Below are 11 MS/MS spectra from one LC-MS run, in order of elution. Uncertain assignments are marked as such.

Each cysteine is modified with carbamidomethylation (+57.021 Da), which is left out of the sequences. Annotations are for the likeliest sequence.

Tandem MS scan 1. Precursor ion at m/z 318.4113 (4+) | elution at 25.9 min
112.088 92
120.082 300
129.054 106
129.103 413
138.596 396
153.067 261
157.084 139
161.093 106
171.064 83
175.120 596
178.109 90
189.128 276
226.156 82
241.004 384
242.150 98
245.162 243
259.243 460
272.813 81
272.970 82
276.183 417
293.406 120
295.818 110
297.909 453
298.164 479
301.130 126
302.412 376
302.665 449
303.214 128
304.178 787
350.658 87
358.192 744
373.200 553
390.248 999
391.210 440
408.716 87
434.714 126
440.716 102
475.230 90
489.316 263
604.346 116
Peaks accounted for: 175.12 = y1 | 303.21 = y2 | 390.25 = y3 | 489.32 = y4 | 245.16 = y4^2 | 604.35 = y5 | 440.72 = y7^2 | 304.18 = b2 | 391.21 = b3 | 358.19 = y6-H2O^2 | 408.72 = y7-CH4SO^2 | 475.23 = y8-H2O^2 | 373.20 = b3-H2O | 276.18 = a2 | 302.41 = p-CH4SO^4 | 112.09 = imm(R-NH3) | 120.08 = imm(F) | 302.67 = p-CH4SO^4+i
Peptide: RFSM[Oxidation]EDVSKR
Estimated probability: 99%
Theoretical neutral mass: 1269.6136 Da
Bond coverage: 7 of 9

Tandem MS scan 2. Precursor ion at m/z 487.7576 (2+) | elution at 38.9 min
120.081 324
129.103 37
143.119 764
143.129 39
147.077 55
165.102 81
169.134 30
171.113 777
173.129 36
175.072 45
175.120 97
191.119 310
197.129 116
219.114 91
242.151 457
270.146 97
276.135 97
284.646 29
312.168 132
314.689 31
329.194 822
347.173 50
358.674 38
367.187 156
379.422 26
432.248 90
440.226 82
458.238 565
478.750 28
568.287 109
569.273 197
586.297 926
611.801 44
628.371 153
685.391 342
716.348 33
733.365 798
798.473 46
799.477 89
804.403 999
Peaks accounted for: 175.12 = y1 | 329.19 = y3 | 458.24 = y4 | 586.30 = y5 | 733.37 = y6 | 367.19 = y6^2 | 804.40 = y7 | 171.11 = b2 | 242.15 = b3 | 312.17 = y3-NH3 | 440.23 = y4-H2O | 569.27 = y5-NH3 | 358.67 = y6-NH3^2 | 143.12 = a2 | 478.75 = p-H2O^2 | 191.12 = int AF-CO | 219.11 = int AF | 276.14 = int FQ | 347.17 = int AFQ | 120.08 = imm(F)
Peptide: GLAFQQ[Deamidated]PGR
Estimated probability: 99%
Theoretical neutral mass: 973.4981 Da
Bond coverage: 6 of 8

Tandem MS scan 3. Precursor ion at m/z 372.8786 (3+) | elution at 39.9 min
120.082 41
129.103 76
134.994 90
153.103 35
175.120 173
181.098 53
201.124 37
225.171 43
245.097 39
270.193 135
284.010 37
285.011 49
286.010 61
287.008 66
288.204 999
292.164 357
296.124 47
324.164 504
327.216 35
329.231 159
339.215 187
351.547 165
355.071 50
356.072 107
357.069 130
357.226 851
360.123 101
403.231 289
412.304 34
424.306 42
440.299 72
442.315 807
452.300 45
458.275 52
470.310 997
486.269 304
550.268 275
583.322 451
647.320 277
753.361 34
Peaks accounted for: 175.12 = y1 | 288.20 = y2 | 403.23 = y3 | 550.27 = y4 | 647.32 = y5 | 324.16 = y5^2 | 270.19 = b2 | 357.23 = b3 | 470.31 = b4 | 486.27 = y4-CH4SO | 583.32 = y5-CH4SO | 292.16 = y5-CH4SO^2 | 339.22 = b3-H2O | 452.30 = b4-H2O | 329.23 = a3 | 442.32 = a4 | 351.55 = p-CH4SO^3 | 201.12 = int LS | 245.10 = int PM[Oxidation] | 360.12 = int PM[Oxidation]D
Peptide: RLSLPM[Oxidation]DIR
Estimated probability: 99%
Theoretical neutral mass: 1115.6121 Da
Bond coverage: 7 of 8

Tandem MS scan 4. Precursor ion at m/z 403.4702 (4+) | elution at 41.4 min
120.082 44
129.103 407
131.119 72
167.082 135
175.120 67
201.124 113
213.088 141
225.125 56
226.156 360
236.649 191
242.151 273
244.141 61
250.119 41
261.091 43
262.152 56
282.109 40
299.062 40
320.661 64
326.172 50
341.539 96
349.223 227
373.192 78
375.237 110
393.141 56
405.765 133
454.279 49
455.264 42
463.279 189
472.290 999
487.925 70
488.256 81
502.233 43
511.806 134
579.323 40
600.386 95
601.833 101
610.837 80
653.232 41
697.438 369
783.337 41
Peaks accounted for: 175.12 = y1 | 262.15 = y2 | 375.24 = y3 | 472.29 = y4 | 236.65 = y4^2 | 600.39 = y5 | 697.44 = y6 | 349.22 = y6^2 | 405.77 = y7^2 | 463.28 = y8^2 | 511.81 = y9^2 | 341.54 = y9^3 | 242.15 = b2 | 373.19 = b3 | 502.23 = b4 | 244.14 = y2-H2O | 454.28 = y4-H2O | 455.26 = y4-NH3 | 610.84 = y11-H2O^2 | 225.13 = b2-NH3 | 783.34 = b7-H2O | 201.12 = int LS | 213.09 = int PD | 226.16 = int PK | 261.09 = int ME | 326.17 = int PDL
Peptide: LQMESPDLPKPLSR
Estimated probability: 99%
Theoretical neutral mass: 1609.8498 Da
Bond coverage: 12 of 13

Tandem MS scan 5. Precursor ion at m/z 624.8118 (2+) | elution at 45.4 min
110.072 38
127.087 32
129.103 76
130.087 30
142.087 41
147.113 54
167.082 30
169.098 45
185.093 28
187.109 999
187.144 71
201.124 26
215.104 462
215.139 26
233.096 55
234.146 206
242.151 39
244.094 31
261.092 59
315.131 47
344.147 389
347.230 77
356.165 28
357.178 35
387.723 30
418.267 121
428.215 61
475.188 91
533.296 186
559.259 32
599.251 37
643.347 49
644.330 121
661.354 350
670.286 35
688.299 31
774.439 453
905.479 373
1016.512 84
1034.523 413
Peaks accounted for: 147.11 = y1 | 234.15 = y2 | 347.23 = y3 | 418.27 = y4 | 533.30 = y5 | 661.35 = y6 | 774.44 = y7 | 387.72 = y7^2 | 905.48 = y8 | 1034.52 = y9 | 215.10 = b2 | 344.15 = b3 | 475.19 = b4 | 129.10 = y1-H2O | 130.09 = y1-NH3 | 643.35 = y6-H2O | 644.33 = y6-NH3 | 1016.51 = y9-H2O | 187.11 = a2 | 201.12 = int IS | 233.10 = int Q[Deamidated]M-CO | 242.15 = int LQ | 244.09 = int QD | 261.09 = int Q[Deamidated]M | 315.13 = int QDA | 357.18 = int LQD | 428.22 = int LQDA
Peptide: DVQ[Deamidated]MLQDAISK
Estimated probability: 99%
Theoretical neutral mass: 1247.6068 Da
Bond coverage: 9 of 10

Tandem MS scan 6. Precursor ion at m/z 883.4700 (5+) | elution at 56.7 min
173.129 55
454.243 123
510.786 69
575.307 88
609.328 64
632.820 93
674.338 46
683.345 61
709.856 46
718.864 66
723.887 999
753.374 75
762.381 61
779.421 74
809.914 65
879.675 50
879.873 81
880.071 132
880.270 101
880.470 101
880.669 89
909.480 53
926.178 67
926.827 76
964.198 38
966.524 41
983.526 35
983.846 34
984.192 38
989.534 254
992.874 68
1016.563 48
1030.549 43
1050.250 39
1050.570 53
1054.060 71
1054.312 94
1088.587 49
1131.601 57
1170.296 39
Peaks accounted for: 723.89 = y13^2 | 909.48 = y16^2 | 926.18 = y24^3 | 992.87 = y26^3 | 1016.56 = y27^3 | 1050.25 = y28^3 | 1088.59 = y29^3 | 1131.60 = y30^3 | 779.42 = b7 | 454.24 = b8^2 | 510.79 = b9^2 | 575.31 = b10^2 | 632.82 = b11^2 | 683.35 = b12^2 | 718.86 = b13^2 | 762.38 = b14^2 | 989.53 = b26^3 | 674.34 = b12-H2O^2 | 709.86 = b13-H2O^2 | 753.37 = b14-H2O^2 | 809.91 = b15-H2O^2 | 173.13 = a2 | 879.68 = p-H2O^5 | 879.87 = p-NH3^5 | 880.07 = p-NH3^5+i | 880.27 = p-NH3^5+2i | 880.47 = p-NH3^5+3i
Peptide: SLGERVHQLEDTASIFSLKEIQLQKDPGYRGLAFQQPGR at M+1
Estimated probability: 75%
Other candidates: SLGERVHQLEDTASIFSLKEIQ[Deamidated]LQKDPGYRGLAFQQPGR (10%); something unlisted (15%)
The extra dalton could be deamidation or an isotope peak.

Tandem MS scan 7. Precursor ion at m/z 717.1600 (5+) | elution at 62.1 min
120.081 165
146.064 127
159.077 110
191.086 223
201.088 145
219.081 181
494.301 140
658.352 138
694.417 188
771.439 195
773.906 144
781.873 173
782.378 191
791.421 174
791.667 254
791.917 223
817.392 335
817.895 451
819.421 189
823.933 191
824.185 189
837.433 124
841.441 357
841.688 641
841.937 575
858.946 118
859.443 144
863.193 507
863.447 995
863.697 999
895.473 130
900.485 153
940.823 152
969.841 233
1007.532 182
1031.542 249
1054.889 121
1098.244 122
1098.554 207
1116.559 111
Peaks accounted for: 494.30 = y4 | 694.42 = y6 | 895.47 = y23^3 | 1031.54 = y27^3 | 1098.24 = y29^3 | 219.08 = b2 | 817.39 = b15-H2O^2 | 817.90 = b15-NH3^2 | 191.09 = a2 | 120.08 = imm(F)
Peptide: MSAEAALSHSYFRSLGERVHQ[Deamidated]LEDTASIFSLK
Estimated probability: 40%
Other candidates: MSAEAALSHSYFRSLGERVHQLEDTASIFSLK at M+1 (20%); something unlisted (40%)
The extra dalton could be deamidation or an isotope peak.

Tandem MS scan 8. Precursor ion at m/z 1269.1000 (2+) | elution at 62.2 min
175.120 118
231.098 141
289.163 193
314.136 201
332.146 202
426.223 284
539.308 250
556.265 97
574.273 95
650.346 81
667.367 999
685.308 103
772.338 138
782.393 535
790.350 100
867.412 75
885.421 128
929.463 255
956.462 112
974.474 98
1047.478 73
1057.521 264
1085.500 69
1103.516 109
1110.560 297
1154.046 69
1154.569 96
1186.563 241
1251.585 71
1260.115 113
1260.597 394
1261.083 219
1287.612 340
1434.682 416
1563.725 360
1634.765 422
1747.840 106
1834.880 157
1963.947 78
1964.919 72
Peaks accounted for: 175.12 = y1 | 289.16 = y2 | 426.22 = y3 | 539.31 = y4 | 667.37 = y5 | 782.39 = y6 | 929.46 = y7 | 1057.52 = y8 | 1186.56 = y9 | 1287.61 = y10 | 1434.68 = y11 | 1563.73 = y12 | 1634.77 = y13 | 1747.84 = y14 | 1834.88 = y15 | 1154.05 = y19^2 | 231.10 = b2 | 332.15 = b3 | 574.27 = b5 | 790.35 = b7 | 974.47 = b9 | 1103.52 = b10 | 650.35 = y5-NH3 | 314.14 = b3-H2O | 556.27 = b5-H2O | 685.31 = b6-H2O | 772.34 = b7-H2O | 885.42 = b8-H2O | 956.46 = b9-H2O | 1085.50 = b10-H2O
Peptide: TETIEESLAEFTEQFN[Deamidated]QLHNR
Estimated probability: 98%
Theoretical neutral mass: 2536.1718 Da
Bond coverage: 18 of 20

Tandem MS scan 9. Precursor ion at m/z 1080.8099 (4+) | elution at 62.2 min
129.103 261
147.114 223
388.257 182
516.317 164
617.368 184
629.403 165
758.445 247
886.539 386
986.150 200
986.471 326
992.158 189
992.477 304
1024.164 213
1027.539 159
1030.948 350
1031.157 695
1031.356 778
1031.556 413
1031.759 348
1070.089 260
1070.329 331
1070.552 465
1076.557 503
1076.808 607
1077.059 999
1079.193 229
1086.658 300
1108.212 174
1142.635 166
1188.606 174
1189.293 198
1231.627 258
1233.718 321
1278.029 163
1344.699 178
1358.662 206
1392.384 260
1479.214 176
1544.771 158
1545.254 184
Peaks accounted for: 147.11 = y1 | 388.26 = y3 | 516.32 = y4 | 629.40 = y5 | 758.45 = y6 | 886.54 = y7 | 1086.66 = y9 | 1233.72 = y10 | 617.37 = y10^2 | 129.10 = y1-H2O | 1479.21 = b27-NH3^2 | 1076.56 = p-NH3^4 | 1076.81 = p-NH3^4+i | 1077.06 = p-NH3^4+2i
Peptide: MSAEAALSHSYFRSLGERVHQLEDTASIFSLKEIQLQK
Estimated probability: 60%
Other candidates: something unlisted (40%)

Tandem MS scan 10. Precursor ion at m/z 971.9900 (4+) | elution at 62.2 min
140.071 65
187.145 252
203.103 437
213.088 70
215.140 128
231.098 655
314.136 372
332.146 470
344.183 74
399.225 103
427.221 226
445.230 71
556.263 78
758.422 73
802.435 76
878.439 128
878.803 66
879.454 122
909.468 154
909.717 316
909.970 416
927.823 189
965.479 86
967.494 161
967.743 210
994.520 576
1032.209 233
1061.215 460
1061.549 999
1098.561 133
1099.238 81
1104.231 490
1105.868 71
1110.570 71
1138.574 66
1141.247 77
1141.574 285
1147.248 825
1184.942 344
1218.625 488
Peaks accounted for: 878.80 = y22^3 | 927.82 = y23^3 | 994.52 = y25^3 | 1032.21 = y26^3 | 1061.22 = y27^3 | 1104.23 = y28^3 | 1147.25 = y29^3 | 1184.94 = y30^3 | 1218.63 = y31^3 | 231.10 = b2 | 332.15 = b3 | 445.23 = b4 | 213.09 = b2-H2O | 314.14 = b3-H2O | 427.22 = b4-H2O | 556.26 = b5-H2O | 203.10 = a2 | 967.49 = p-NH3^4 | 187.15 = int TI-CO | 215.14 = int TI | 344.18 = int ETI | 967.74 = p-NH3^4+i | 1061.55 = y27^3+i
Peptide: TETIEESLAEFTEQFNQLHNRRNENLQLGPLGR at M+1
Estimated probability: 35%
Other candidates: TETIEESLAEFTEQFNQLHNRRN[Deamidated]ENLQLGPLGR (10%); TETIEESLAEFTEQFNQLHN[Deamidated]RRNENLQLGPLGR (10%); TETIEESLAEFTEQFN[Deamidated]QLHNRRNENLQLGPLGR (10%); something unlisted (35%)

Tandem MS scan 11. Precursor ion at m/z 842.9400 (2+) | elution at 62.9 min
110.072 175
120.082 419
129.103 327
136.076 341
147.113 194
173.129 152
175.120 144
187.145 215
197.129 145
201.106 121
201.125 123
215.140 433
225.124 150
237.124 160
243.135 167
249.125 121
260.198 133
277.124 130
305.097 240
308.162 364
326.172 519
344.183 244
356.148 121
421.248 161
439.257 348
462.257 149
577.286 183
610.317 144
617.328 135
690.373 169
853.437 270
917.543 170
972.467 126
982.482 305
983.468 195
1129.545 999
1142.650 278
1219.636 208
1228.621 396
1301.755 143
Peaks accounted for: 147.11 = y1 | 260.20 = y2 | 462.26 = y4 | 577.29 = y5 | 690.37 = y6 | 853.44 = y7 | 982.48 = y8 | 1129.55 = y9 | 1228.62 = y10 | 243.14 = b2 | 344.18 = b3 | 129.10 = y1-H2O | 225.12 = b2-H2O | 326.17 = b3-H2O | 439.26 = b4-H2O | 215.14 = a2 | 120.08 = imm(F) | 136.08 = imm(Y)
Peptide: [Acetyl]-SLTLVFEYLDSDLK
Estimated probability: 99%
Theoretical neutral mass: 1683.8607 Da
Bond coverage: 11 of 13

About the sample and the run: Derived from Homo sapiens. For digestion, trypsin was used. Fragmentation used: HCD.